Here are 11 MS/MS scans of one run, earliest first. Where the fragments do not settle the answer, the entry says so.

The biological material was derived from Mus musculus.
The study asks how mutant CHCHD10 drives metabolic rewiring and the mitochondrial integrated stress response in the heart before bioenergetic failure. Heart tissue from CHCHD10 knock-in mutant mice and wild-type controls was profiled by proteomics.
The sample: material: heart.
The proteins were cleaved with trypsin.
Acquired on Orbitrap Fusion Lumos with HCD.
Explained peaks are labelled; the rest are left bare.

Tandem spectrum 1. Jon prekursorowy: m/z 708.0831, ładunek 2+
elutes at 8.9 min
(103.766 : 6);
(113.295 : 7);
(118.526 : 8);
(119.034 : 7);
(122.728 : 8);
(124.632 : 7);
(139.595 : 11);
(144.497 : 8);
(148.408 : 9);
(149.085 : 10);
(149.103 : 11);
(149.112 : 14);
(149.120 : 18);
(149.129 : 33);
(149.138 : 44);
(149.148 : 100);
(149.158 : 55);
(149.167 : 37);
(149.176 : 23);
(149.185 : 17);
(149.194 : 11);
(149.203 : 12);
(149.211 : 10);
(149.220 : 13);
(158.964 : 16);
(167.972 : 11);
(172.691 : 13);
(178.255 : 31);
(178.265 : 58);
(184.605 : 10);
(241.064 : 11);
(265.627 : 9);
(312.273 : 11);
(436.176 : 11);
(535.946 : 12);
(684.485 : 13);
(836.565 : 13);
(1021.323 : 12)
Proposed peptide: unknown

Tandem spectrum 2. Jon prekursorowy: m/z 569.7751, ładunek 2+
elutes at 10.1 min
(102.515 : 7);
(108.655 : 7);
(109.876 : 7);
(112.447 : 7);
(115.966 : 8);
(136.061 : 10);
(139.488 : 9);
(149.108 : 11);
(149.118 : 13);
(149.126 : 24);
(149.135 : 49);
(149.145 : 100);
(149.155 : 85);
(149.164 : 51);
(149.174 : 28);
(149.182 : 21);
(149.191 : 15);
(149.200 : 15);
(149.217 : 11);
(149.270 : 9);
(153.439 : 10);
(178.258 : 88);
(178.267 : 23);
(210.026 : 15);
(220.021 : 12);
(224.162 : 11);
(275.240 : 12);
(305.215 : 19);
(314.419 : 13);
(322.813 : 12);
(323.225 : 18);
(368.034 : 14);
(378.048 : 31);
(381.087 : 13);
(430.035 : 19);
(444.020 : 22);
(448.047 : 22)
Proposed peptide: unidentified

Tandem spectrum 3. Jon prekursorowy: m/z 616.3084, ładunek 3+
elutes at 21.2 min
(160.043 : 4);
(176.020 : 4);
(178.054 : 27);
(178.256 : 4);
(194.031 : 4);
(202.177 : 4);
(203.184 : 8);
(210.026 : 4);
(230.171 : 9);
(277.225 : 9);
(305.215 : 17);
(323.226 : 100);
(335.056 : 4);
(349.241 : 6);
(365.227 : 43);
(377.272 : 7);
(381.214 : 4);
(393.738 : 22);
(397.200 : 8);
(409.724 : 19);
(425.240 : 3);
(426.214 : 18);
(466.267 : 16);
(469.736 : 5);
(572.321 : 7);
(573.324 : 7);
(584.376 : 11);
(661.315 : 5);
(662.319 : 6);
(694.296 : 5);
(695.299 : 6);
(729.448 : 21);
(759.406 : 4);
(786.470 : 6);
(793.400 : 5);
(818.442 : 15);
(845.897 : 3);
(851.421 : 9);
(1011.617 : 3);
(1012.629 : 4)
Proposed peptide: not identified

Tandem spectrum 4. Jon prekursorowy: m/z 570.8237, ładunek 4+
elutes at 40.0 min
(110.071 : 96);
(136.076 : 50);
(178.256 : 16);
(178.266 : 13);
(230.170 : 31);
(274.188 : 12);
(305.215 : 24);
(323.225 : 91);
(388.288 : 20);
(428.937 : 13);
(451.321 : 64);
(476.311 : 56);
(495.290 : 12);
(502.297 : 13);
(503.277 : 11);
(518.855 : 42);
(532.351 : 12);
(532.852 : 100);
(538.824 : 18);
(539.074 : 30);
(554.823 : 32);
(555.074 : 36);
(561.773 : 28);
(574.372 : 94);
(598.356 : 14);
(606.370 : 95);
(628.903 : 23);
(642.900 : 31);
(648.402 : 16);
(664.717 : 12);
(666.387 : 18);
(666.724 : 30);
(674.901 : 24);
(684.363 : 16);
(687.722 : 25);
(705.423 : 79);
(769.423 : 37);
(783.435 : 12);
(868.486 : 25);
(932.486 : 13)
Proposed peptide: no peptide assigned

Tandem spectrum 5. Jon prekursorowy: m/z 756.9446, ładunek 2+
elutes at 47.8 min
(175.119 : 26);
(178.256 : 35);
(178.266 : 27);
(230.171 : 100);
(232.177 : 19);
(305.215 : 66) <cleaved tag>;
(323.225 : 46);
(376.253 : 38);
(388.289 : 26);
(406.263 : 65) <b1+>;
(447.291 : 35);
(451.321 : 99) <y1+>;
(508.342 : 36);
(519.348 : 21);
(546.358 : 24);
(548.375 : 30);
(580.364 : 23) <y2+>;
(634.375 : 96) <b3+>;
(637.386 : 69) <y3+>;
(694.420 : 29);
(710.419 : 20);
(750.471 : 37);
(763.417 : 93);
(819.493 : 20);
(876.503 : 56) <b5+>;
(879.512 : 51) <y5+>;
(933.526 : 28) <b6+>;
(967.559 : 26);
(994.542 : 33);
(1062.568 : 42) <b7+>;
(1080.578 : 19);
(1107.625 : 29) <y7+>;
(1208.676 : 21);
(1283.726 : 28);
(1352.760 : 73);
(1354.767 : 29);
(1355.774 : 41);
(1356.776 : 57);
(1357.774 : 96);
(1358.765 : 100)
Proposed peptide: (tmtpro)-TVEIEGEK(tmtpro)
Confidence: 55%
Not ruled out: (tmtpro)-TVEEIGEK(tmtpro) (15%); anything else (30%)
The peaks leave doubt about the order of one residue pair.

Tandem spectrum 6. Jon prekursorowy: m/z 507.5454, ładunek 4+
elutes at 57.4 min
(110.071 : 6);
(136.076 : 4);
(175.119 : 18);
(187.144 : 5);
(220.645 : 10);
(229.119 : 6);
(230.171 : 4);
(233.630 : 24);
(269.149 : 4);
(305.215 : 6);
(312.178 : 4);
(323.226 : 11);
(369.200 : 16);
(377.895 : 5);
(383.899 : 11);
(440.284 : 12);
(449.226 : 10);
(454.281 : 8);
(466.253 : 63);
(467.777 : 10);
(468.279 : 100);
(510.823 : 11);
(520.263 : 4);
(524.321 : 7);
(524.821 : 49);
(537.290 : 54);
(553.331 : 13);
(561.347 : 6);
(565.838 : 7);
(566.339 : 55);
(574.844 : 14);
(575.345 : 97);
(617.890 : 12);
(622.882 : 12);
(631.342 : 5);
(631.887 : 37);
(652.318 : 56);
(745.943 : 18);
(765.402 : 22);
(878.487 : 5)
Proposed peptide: unidentified

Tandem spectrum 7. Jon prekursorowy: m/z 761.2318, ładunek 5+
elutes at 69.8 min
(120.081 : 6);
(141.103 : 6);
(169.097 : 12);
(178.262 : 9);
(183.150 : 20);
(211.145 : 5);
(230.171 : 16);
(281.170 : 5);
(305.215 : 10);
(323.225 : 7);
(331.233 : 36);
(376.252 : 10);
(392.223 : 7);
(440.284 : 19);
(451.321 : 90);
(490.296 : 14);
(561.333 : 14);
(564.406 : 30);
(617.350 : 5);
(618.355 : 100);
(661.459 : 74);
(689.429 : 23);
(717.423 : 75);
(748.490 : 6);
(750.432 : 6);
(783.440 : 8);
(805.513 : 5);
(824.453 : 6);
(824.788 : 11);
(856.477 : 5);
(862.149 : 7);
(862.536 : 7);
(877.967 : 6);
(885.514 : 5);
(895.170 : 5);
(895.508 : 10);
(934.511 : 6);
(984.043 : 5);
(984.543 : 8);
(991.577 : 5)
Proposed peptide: none found

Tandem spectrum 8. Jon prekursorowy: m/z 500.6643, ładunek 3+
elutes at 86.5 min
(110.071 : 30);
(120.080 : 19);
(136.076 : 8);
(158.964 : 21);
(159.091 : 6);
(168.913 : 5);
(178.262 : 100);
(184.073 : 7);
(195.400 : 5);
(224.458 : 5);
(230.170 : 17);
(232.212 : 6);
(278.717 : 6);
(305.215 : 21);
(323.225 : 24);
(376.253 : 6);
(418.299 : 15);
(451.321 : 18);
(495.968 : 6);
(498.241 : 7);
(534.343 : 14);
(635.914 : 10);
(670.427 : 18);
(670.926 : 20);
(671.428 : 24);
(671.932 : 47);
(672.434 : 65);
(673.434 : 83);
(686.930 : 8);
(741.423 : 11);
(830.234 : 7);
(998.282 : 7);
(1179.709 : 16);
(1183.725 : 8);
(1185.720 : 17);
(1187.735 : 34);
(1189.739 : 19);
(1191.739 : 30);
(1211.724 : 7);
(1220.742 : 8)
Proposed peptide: no peptide assigned

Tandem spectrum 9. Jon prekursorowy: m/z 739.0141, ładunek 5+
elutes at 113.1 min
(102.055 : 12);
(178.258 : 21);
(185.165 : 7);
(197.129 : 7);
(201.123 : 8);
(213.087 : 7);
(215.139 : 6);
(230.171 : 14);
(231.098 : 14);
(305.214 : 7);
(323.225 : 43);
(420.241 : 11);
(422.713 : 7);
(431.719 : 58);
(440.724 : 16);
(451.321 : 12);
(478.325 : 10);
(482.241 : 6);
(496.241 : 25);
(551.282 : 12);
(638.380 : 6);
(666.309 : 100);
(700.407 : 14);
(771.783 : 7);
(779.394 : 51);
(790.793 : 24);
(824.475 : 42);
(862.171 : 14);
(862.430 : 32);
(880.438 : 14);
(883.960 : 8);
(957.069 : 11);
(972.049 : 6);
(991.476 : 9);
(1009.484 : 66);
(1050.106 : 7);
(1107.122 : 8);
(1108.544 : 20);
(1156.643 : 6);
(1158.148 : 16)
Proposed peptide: unidentified

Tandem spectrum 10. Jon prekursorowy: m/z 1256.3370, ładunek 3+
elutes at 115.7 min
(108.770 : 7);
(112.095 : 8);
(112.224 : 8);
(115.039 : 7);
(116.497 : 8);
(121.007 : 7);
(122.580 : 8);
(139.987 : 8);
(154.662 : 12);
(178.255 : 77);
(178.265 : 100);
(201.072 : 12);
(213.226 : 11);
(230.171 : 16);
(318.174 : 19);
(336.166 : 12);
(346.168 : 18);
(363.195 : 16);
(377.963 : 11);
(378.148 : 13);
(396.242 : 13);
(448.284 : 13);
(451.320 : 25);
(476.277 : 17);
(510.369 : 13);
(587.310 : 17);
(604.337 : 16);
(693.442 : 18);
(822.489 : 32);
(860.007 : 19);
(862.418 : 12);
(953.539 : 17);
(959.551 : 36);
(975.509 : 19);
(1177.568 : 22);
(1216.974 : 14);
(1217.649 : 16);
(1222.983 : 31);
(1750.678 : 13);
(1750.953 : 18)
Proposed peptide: no peptide assigned

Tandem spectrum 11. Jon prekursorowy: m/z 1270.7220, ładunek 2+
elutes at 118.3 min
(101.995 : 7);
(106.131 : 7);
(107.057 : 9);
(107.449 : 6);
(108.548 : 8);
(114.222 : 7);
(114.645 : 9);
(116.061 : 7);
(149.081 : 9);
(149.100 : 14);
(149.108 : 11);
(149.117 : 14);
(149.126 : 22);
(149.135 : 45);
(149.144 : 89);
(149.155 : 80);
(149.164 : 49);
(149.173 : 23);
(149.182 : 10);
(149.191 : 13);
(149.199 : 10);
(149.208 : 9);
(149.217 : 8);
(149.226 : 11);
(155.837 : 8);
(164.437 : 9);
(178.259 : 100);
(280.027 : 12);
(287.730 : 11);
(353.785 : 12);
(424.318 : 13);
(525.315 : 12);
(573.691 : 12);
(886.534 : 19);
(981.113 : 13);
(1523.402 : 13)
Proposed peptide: no peptide assigned